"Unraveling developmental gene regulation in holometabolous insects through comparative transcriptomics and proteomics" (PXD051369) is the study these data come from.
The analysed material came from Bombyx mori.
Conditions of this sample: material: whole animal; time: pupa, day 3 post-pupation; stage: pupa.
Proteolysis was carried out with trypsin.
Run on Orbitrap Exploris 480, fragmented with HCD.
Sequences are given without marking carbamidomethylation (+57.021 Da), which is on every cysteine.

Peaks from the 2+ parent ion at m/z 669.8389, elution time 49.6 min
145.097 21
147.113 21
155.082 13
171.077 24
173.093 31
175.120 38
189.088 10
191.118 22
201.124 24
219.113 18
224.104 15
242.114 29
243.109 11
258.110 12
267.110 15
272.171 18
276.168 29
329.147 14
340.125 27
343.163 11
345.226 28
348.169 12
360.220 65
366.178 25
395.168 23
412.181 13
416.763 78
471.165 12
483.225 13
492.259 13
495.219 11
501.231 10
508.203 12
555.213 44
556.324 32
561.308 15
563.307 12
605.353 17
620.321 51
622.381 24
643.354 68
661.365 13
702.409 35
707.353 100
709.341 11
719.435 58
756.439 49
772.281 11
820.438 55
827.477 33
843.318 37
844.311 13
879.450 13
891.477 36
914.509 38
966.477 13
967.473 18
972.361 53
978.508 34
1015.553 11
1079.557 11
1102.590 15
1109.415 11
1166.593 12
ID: ATSTSALSGAGM[Oxidation]LR (almost certain, 99%)
Theoretical neutral mass: 1337.6609 Da
Explained intensity: 43%
Taxon: Bombyx mori
Observed mass: 1337.663 Da
Order taken from the database: A1-T2, G9-A10, G11-L13
Annotation: a2 145.097; b2-H2O 155.082; b2 173.093; y1 175.120; b3-H2O 242.114; b4-H2O 343.163; y4 492.259; b6-H2O 501.231; y6-CH4SO 556.324; y6 620.321; y7-CH4SO 643.354; y7 707.353; y8-CH4SO 756.439; y8 820.438; y9-CH4SO 827.477; y9 891.477; y10-CH4SO 914.509; y10 978.508; y11-CH4SO 1015.553; y11 1079.557; y12-CH4SO 1102.590; y12 1166.593